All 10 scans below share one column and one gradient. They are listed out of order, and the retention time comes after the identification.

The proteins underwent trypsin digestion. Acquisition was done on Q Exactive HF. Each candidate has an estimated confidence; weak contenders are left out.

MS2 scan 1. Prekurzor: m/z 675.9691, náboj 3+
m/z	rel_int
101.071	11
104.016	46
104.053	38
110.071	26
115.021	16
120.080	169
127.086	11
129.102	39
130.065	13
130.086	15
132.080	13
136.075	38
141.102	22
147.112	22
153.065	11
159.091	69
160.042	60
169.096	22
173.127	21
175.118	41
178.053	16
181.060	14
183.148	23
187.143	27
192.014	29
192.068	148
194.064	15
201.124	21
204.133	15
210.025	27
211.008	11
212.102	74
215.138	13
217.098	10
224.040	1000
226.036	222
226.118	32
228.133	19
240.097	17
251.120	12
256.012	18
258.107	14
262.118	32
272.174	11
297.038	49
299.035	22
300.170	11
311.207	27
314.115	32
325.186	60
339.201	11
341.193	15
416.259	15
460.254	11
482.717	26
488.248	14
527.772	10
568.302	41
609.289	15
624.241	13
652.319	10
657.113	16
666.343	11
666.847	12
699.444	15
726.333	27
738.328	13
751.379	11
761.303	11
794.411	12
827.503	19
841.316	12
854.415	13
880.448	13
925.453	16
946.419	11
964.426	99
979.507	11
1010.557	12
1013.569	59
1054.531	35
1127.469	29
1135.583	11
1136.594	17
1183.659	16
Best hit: (pyro)-QAMFNPNLYPEEHMHGK
P(correct): 99%
Other contenders: none
Ion assignments:
120.080 → immonium F
964.426 → y8
129.102 → y1-H2O
104.053 → immonium M
136.075 → immonium Y
314.115 → b3
726.333 → y12 2+
110.071 → immonium H
482.717 → y8 2+
147.112 → y1
609.289 → y5
130.086 → y1-NH3
204.133 → y2
341.193 → y3
738.328 → y6
946.419 → y8-H2O
101.071 → immonium Q
Retention time: 39.6 min

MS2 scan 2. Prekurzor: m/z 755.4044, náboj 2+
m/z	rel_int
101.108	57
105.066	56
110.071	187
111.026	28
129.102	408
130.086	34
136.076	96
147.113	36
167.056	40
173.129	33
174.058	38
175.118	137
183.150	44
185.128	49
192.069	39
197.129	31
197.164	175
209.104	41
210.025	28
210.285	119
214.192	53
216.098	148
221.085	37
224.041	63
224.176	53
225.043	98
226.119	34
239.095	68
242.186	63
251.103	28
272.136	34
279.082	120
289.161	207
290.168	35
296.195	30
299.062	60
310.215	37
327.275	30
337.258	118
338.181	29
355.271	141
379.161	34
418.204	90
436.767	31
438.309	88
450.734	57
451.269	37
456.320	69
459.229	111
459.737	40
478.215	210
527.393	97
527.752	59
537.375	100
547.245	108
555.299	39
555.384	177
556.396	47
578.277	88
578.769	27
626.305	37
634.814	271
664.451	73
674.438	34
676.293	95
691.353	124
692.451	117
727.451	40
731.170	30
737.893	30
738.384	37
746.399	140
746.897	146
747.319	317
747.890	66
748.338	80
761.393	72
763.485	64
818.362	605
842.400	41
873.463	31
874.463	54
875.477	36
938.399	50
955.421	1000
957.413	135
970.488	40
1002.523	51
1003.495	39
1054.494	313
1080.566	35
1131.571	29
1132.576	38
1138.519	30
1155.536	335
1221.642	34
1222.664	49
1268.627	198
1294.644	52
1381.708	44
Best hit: KLLTVHAAEEENR
P(correct): 99%
Other contenders: none
Ion assignments:
955.421 → y8
818.362 → y7
1155.536 → y10
747.319 → y6
1054.494 → y9
634.814 → y11 2+
478.215 → y8 2+
289.161 → y2
1268.627 → y11
110.071 → immonium H
555.384 → b5
746.897 → precursor-NH3 2+
355.271 → b3
746.399 → precursor-H2O 2+
175.118 → y1
691.353 → y12 2+
337.258 → b3-H2O
692.451 → b6
547.245 → y4
537.375 → b5-H2O
527.393 → a5
676.293 → y5
418.204 → y3
438.309 → b4-H2O
578.277 → y10 2+
664.451 → a6
456.320 → b4
763.485 → b7
242.186 → b2
527.752 → y9 2+
101.108 → a1
214.192 → a2
224.176 → b2-H2O
938.399 → y8-NH3
1381.708 → y12
209.104 → int(HA)
451.269 → int(LTVH)
626.305 → y11-NH3 2+
674.438 → b6-H2O
272.136 → y2-NH3
1221.642 → b11
1138.519 → y10-NH3
327.275 → a3
338.181 → int(TVH)
Retention time: 20.5 min

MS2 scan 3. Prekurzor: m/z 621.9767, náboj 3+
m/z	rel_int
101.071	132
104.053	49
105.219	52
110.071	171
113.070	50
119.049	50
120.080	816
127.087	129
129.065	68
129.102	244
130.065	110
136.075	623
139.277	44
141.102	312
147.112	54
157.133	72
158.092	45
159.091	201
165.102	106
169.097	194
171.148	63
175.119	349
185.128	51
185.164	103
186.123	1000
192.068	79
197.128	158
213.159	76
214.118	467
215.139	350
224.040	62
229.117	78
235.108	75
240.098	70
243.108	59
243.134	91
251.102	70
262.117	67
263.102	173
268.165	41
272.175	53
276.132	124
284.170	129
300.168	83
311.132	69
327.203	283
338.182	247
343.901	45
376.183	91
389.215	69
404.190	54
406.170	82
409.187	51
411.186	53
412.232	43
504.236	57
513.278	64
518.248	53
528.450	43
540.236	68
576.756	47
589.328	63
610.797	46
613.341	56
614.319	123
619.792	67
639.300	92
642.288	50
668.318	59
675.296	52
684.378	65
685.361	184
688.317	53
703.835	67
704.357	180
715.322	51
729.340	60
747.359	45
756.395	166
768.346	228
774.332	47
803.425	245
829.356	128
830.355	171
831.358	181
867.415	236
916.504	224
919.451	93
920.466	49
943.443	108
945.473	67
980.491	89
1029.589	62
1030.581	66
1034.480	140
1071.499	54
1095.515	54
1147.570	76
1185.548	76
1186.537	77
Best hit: EIFQQALDYAATTQHK
P(correct): 99%
Other contenders: none
Ion assignments:
120.080 → immonium F
136.075 → immonium Y
215.139 → a2
129.102 → y1-H2O
685.361 → y6
110.071 → immonium H
756.395 → y7
1034.480 → y9
101.071 → immonium Q
284.170 → y2
614.319 → y5
919.451 → y8
243.134 → b2
1147.570 → y10
945.473 → b8
513.278 → y4
729.340 → y13-NH3 2+
404.190 → int(FQQ)
147.112 → y1
412.232 → y3
Likely also present: NVLWYNQLGMHDVDR [z=3] - y1 175.119, b2 214.118, b3 327.203, y3 389.215, y4 504.236, y7 829.356
Retention time: 43.1 min

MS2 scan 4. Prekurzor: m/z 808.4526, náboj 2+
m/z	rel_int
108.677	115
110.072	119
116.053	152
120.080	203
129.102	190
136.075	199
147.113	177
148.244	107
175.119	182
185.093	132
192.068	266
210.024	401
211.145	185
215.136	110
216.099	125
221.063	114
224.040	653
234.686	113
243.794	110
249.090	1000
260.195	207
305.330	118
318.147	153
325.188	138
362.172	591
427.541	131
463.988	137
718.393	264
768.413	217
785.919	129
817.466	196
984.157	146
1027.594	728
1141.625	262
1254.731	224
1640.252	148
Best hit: M(ox)TLLNPIVTLEDIK
P(correct): 99%
Other contenders: none
Ion assignments:
249.090 → b2
1027.594 → y9
362.172 → b3
718.393 → y6
1141.625 → y10
1254.731 → y11
260.195 → y2
817.466 → y7
129.102 → y1-H2O
211.145 → int(PI)
147.113 → y1
325.188 → int(LNP)
185.093 → b2-CH4SO
215.136 → int(TL)
Retention time: 56.9 min

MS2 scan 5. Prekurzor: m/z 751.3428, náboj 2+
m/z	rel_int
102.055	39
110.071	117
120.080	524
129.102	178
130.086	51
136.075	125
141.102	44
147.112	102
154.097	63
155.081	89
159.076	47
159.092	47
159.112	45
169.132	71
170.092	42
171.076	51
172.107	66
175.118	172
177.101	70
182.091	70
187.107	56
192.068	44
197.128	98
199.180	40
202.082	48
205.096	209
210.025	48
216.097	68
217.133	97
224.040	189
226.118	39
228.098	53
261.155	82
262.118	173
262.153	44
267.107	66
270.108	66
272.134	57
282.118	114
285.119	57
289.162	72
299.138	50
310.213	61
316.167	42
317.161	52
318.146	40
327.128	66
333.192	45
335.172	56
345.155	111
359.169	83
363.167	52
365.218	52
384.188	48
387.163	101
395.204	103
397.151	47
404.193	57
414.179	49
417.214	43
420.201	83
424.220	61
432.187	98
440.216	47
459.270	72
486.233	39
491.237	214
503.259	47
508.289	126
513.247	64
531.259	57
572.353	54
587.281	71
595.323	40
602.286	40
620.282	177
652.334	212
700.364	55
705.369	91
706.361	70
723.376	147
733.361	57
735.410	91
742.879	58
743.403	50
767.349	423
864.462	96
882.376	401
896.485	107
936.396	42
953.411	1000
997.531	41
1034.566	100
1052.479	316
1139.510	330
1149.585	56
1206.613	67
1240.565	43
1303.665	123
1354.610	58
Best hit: FGGTSVADFEAMNR
P(correct): 99%
Other contenders: none
Ion assignments:
953.411 → y8
120.080 → immonium F
767.349 → y6
882.376 → y7
1139.510 → y10
1052.479 → y9
491.237 → y4
205.096 → b2
620.282 → y5
262.118 → b3
175.118 → y1
345.155 → b4-H2O
432.187 → b5-H2O
420.201 → y3
289.162 → y2
177.101 → a2
216.097 → int(GGT)
1354.610 → y13
272.134 → y2-NH3
531.259 → b6-H2O
187.107 → int(SV)
335.172 → a4
363.167 → b4
159.076 → int(GT)
159.112 → int(SV-CO)
1240.565 → y11
936.396 → y8-NH3
602.286 → b7-H2O
102.055 → immonium E
Likely also present: SGHLLSQPFNSSTPVLYYNK [z=3] - y1 147.112, y2 261.155, b3 282.118, b4 395.204, y3 424.220, b5 508.289, y4 587.281, y5 700.364, b7 723.376, y7 896.485, y8 997.531
Retention time: 40.7 min

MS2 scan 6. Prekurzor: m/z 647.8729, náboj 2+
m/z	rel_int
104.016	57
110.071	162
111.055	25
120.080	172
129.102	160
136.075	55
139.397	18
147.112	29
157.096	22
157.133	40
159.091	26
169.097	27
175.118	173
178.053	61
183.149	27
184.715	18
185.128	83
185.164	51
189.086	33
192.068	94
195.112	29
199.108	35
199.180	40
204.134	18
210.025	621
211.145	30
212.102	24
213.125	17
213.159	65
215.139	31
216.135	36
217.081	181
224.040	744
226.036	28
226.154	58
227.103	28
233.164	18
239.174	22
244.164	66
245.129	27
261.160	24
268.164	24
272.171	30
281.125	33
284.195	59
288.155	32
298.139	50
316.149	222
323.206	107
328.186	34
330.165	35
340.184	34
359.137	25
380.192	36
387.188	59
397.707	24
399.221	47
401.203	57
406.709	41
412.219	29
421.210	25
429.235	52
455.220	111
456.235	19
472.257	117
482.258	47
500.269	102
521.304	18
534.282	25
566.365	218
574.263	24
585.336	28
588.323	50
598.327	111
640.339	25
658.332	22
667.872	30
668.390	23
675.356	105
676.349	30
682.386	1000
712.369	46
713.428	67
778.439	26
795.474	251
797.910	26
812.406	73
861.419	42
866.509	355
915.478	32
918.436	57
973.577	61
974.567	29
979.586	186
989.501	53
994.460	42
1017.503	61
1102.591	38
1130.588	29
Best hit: TDVLALPLPAER
P(correct): 99%
Other contenders: none
Ion assignments:
682.386 → y6
866.509 → y8
795.474 → y7
316.149 → b3
979.586 → y9
217.081 → b2
175.118 → y1
472.257 → y4
455.220 → y4-NH3
500.269 → b5
973.577 → b10-H2O
284.195 → int(VLA)
429.235 → b4
298.139 → b3-H2O
482.258 → b5-H2O
399.221 → int(DVLA)
328.186 → int(DVL)
189.086 → a2
288.155 → a3
585.336 → y5
778.439 → y7-NH3
Retention time: 46.8 min

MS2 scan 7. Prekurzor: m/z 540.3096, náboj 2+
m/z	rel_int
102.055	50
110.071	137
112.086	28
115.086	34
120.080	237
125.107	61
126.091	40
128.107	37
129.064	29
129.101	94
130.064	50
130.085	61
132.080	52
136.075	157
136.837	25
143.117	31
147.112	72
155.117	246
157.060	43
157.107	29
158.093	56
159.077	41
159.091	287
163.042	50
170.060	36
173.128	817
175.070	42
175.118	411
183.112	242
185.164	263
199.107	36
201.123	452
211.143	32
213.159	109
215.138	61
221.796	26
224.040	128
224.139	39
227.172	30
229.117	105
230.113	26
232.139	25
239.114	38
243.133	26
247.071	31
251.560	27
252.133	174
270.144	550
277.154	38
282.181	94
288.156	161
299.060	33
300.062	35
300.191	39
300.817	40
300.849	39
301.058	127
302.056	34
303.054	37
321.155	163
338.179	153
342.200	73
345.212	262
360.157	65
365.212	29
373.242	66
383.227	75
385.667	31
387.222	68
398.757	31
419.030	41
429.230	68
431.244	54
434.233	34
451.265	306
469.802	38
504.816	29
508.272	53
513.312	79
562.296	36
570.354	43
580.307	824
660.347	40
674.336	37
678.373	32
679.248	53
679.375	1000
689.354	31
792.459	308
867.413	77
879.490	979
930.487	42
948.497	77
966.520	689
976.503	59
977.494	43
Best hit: LSSLVEIYR
P(correct): 99%
Other contenders: none
Ion assignments:
679.375 → y5
879.490 → y7
580.307 → y4
173.128 → a2
966.520 → y8
270.144 → b3-H2O
201.123 → b2
175.118 → y1
792.459 → y6
451.265 → y3
185.164 → int(LV-CO)
183.112 → b2-H2O
321.155 → y2-NH3
288.156 → b3
136.075 → immonium Y
338.179 → y2
213.159 → int(LV)
229.117 → int(VE)
282.181 → int(SLV-H2O)
383.227 → b4-H2O
342.200 → int(LVE)
429.230 → int(SLVE)
387.222 → int(SSLV)
215.138 → int(EI-CO)
158.093 → y1-NH3
431.244 → y7-H2O 2+
102.055 → immonium E
157.060 → int(SS-H2O)
175.070 → int(SS)
300.191 → int(SLV)
277.154 → int(IY)
562.296 → y4-H2O
157.107 → y1-H2O
112.086 → immonium R-NH3
243.133 → int(EI)
Retention time: 39.9 min

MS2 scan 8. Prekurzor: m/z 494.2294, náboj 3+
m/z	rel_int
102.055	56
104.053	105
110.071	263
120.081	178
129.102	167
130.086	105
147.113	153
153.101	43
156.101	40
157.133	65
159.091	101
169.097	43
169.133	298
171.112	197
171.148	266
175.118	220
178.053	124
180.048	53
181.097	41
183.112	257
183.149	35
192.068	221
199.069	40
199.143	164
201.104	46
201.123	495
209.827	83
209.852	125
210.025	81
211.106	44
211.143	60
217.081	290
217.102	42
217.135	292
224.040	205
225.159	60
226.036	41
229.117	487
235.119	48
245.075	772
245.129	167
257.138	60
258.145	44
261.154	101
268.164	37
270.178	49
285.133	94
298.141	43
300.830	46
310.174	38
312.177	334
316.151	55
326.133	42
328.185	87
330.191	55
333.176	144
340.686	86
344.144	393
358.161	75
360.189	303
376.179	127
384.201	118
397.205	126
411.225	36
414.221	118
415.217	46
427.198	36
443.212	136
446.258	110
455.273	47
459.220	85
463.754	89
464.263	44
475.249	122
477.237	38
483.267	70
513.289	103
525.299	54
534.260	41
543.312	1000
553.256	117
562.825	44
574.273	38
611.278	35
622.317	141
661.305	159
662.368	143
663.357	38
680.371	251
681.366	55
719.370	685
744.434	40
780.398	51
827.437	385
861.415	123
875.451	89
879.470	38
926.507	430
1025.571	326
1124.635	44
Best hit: LMMPM(ox)SLSFDHR
P(correct): 99%
Other contenders: none
Ion assignments:
312.177 → y2
217.135 → a2
110.071 → immonium H
175.118 → y1
120.081 → immonium F
245.129 → b2
661.305 → y5
376.179 → b3
861.415 → y7
553.256 → y9 2+
104.053 → immonium M
358.161 → b3-H2O
574.273 → y4
427.198 → y3
Likely also present: IDEVVVFHPLGEK [z=3] - y1 147.113, b2 229.117, y3 333.176, y4 446.258, y5 543.312, y6 680.371, y7 827.437, y8 926.507, y9 1025.571, y10 1124.635
Retention time: 39.9 min

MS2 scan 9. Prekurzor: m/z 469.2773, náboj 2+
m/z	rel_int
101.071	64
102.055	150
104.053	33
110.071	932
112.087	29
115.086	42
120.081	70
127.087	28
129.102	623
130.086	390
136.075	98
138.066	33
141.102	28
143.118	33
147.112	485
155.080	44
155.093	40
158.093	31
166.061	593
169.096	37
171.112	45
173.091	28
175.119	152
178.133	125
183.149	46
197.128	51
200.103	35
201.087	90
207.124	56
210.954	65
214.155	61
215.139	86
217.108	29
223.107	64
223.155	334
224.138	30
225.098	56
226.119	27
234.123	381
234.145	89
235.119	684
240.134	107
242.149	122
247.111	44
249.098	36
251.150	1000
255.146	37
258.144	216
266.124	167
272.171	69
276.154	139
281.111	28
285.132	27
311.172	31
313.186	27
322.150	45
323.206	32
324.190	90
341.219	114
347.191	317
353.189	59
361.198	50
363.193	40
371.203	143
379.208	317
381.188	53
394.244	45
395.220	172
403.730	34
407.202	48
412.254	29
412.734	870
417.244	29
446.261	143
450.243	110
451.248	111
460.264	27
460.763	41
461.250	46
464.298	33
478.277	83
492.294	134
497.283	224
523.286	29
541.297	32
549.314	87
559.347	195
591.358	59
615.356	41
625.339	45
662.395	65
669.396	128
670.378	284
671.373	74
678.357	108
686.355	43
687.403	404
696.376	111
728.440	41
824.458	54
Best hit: LHQLVAEK
P(correct): 99%
Other contenders: none
Ion assignments:
251.150 → b2
110.071 → immonium H
412.734 → y7 2+
129.102 → y1-H2O
147.112 → y1
687.403 → y6
130.086 → y1-NH3
223.155 → a2
379.208 → b3
347.191 → y3
670.378 → y6-NH3
258.144 → y2-H2O
559.347 → y5
266.124 → int(HQ)
102.055 → immonium E
446.261 → y4
276.154 → y2
492.294 → b4
669.396 → y6-H2O
242.149 → int(QL)
341.219 → int(QLV)
201.087 → int(AE)
478.277 → int(HQLV)
662.395 → b6
101.071 → immonium Q
214.155 → int(QL-CO)
591.358 → b5
824.458 → y7
361.198 → b3-H2O
171.112 → int(VA)
460.763 → precursor-NH3 2+
403.730 → y7-H2O 2+
464.298 → a4
143.118 → int(VA-CO)
412.254 → int(QLVA)
173.091 → int(AE-CO)
460.264 → precursor-H2O 2+
Retention time: 18.7 min

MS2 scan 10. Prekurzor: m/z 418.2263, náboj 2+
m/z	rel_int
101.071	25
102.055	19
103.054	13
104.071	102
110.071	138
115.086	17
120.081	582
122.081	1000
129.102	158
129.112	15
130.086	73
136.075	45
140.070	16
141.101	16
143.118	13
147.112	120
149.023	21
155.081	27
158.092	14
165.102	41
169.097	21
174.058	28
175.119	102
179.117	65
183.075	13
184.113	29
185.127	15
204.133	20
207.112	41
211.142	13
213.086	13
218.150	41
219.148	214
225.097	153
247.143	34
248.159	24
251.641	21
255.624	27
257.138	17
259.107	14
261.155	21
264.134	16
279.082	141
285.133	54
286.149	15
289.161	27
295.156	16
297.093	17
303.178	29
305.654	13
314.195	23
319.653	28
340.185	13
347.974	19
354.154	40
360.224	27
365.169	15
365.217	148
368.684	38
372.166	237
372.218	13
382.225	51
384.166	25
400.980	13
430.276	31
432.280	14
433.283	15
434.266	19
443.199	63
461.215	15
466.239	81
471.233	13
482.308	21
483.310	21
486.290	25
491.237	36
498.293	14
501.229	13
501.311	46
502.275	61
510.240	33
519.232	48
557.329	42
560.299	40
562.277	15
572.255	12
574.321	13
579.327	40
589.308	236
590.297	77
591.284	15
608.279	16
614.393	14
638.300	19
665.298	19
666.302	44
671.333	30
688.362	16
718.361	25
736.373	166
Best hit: VFSHFAK
P(correct): 99%
Other contenders: none
Ion assignments:
120.081 → immonium F
372.166 → int(FSH)
589.308 → y5
219.148 → a2
736.373 → y6
129.102 → y1-H2O
365.217 → y3
110.071 → immonium H
147.112 → y1
130.086 → y1-NH3
443.199 → int(SHFA)
502.275 → y4
519.232 → int(FSHF)
218.150 → y2
354.154 → int(FSH-H2O)
247.143 → b2
671.333 → b6-H2O
718.361 → y6-H2O
251.641 → y4 2+
295.156 → y5 2+
286.149 → y5-H2O 2+
471.233 → b4
Retention time: 20.6 min